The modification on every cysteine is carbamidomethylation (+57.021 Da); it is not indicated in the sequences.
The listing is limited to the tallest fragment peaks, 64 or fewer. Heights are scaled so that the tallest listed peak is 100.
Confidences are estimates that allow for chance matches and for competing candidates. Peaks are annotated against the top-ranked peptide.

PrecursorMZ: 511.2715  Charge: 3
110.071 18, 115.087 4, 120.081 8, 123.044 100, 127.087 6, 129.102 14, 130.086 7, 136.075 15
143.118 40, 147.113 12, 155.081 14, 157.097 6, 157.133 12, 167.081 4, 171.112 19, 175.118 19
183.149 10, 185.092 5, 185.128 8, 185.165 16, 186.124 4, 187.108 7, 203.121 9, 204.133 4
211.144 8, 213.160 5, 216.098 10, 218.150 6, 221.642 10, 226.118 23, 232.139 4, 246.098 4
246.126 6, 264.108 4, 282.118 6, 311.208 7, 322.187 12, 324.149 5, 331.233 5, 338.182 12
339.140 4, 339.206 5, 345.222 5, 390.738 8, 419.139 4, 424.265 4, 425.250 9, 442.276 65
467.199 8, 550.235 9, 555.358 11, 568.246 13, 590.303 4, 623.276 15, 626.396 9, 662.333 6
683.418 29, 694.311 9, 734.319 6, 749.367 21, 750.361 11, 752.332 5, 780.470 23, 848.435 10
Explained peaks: {"175.118": "y1", "232.139": "y2", "345.222": "y3", "442.276": "y4", "221.642": "y4(2+)", "555.358": "y5", "626.396": "y6", "683.418": "y7", "780.470": "y8", "390.738": "y8(2+)", "282.118": "b3", "339.140": "b4", "467.199": "b5", "568.246": "b6", "752.332": "b8", "424.265": "y4-18", "425.250": "y4-17", "264.108": "b3-18", "550.235": "b6-18", "324.149": "b7-18(2+)", "734.319": "b8-18", "226.118": "PGA internal", "110.071": "immonium H"}
Leading candidate: GSHGQTPSPGALPLGR
ID confidence: 99%
PTMs: none
Precursor mass error: +1.6 ppm
Matched intensity: 38%
Backbone bonds with an ion: 12 of 15
Protein match: Synapsin-1 (SYN1, P17600)
Residues: 431-446
Measured neutral mass: 1530.793 Da
Residues the ladder does not order: G1-H3, P7-S8
Apparently also in the isolation window: GLVSSDELAK (2+), giving y1 147.113, b2 171.112, y2 218.150, y3 331.233, y6 662.333, y7 749.367, y8 848.435

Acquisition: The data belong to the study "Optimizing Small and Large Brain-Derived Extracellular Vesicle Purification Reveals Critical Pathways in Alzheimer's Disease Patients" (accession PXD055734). The material is from Homo sapiens. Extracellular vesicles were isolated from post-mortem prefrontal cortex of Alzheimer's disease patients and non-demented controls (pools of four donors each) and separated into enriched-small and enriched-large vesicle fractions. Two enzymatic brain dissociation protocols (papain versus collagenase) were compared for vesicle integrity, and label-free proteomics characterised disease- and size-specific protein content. The sample: material: brain-derived extracellular vesicles (prefrontal cortex, post-mortem); clinical group: Alzheimer's disease; extract: enriched-large extracellular vesicles; brain dissociation enzyme: collagenase. Digestion enzyme: trypsin. Which instrument and fragmentation? Q Exactive and HCD.